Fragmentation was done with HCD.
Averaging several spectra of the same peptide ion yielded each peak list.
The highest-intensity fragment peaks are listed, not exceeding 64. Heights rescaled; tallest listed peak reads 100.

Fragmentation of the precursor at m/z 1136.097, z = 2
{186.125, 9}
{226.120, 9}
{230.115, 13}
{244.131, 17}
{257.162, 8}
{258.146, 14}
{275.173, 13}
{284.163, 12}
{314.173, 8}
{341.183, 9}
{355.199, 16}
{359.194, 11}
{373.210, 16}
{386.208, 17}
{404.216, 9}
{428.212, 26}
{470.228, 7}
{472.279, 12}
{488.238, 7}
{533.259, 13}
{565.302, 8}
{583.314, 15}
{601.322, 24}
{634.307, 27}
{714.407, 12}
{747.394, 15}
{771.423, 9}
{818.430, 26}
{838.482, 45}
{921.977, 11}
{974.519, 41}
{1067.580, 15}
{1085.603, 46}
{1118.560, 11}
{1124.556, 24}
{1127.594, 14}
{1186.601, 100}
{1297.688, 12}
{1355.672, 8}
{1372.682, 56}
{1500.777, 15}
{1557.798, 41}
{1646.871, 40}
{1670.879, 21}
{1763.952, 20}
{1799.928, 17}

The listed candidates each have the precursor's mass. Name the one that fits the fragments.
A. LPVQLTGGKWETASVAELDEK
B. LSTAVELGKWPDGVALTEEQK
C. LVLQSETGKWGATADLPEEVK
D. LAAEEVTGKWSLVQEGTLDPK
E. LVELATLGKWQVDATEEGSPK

LSTAVELGKWPDGVALTEEQK (B). Matched b and y ion counts: 0 for A, 20 for B, 7 for C, 8 for D and 0 for E.

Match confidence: very strong
Ion assignments:
m/z 186.125: int(GK)
m/z 257.162: y2-H2O
m/z 258.146: y2-NH3
m/z 275.173: y2
m/z 284.163: b3-H2O
m/z 355.199: b4-H2O
m/z 359.194: int(STAV)
m/z 373.210: b4
m/z 386.208: y3-H2O
m/z 404.216: y3
m/z 472.279: b5
m/z 533.259: y4
m/z 583.314: b6-H2O
m/z 601.322: b6
m/z 634.307: y5
m/z 714.407: b7
m/z 747.394: y6
m/z 771.423: b8
m/z 818.430: y7
m/z 974.519: y9
m/z 1085.603: b10
m/z 1127.594: precursor-NH3²⁺
m/z 1186.601: y11
m/z 1297.688: b12
m/z 1372.682: y12
m/z 1500.777: y13
m/z 1557.798: y14
m/z 1670.879: y15
m/z 1799.928: y16